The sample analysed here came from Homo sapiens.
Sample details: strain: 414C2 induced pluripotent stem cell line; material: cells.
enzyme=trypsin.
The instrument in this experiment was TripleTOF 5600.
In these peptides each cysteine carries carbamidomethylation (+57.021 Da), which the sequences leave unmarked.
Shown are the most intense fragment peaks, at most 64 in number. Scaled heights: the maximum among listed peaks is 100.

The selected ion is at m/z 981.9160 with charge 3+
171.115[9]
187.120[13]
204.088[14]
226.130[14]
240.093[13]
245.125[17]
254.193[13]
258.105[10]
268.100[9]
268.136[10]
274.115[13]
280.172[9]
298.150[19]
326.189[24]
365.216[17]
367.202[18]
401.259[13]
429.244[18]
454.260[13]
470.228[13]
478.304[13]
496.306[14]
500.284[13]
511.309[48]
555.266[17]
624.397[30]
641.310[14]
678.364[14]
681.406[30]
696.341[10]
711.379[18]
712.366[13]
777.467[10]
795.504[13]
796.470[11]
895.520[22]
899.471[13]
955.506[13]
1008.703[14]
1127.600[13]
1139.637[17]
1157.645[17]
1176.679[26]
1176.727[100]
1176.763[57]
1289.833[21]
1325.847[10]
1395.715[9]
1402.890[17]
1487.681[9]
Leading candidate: LQETSVAPFALPTVSLLPAITLGLPAPAR
Confidence: 60%
Lower-ranked matches: none of these (prob. 40%)
Observed mass: 2942.726 Da
Ions assigned: 681.41: y7, 895.52: y9, 1176.73: y12, 1402.89: y14, 777.47: y8-NH3, 496.31: y10-NH3^2+, 641.31: b6-NH3, 711.38: b7-H2O, 955.51: b9-H2O